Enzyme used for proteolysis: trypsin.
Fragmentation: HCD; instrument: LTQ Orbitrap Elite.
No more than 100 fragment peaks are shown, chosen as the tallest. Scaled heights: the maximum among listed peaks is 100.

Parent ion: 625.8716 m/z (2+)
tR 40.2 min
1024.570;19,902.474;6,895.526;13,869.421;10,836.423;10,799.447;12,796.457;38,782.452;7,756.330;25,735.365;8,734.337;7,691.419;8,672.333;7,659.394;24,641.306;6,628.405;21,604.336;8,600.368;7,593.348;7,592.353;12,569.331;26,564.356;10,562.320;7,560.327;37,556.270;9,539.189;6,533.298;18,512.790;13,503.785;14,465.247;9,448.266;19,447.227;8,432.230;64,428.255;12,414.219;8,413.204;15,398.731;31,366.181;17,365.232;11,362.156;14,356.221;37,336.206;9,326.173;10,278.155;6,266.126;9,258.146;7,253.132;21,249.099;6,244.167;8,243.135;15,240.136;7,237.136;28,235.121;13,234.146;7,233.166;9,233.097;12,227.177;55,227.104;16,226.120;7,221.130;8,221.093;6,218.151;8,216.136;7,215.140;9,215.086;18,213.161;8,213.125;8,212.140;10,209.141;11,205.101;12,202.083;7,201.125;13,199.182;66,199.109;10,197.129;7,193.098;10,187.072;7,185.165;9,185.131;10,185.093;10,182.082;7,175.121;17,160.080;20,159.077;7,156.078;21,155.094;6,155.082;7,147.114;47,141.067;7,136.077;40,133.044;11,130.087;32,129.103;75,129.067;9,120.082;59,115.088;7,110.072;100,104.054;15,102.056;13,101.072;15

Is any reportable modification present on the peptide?
No, nothing to report.

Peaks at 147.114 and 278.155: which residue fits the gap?
The separation is 131.041, consistent with methionine (M) at residue mass 131.040.

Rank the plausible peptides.
ILEVHVKPGMK (confident)

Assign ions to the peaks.
102.056 immonium E | 104.054 immonium M | 110.072 immonium H | 129.103 y1-H2O | 130.087 y1-NH3 | 147.114 y1 | 155.082 int PG | 199.182 a2 | 209.141 int VH-CO | 215.140 int LE-CO | 227.177 b2 | 237.136 int VH | 243.135 int LE | 278.155 y2 | 336.206 int VHV | 356.221 b3 | 365.232 int HVK | 366.181 int EVH | 398.731 y7++ | 414.219 y4-H2O | 432.230 y4 | 448.266 y8++ | 465.247 int EVHV | 503.785 y9-H2O++ | 512.790 y9++ | 560.327 y5 | 564.356 a5 | 569.331 y10++ | 592.353 b5 | 659.394 y6 | 691.419 b6 | 796.457 y7 | 895.526 y8 | 1024.570 y9

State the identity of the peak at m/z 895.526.
What appears at m/z 895.526 is y8, namely the last 8 residues (VHVKPGMK), charge 1+.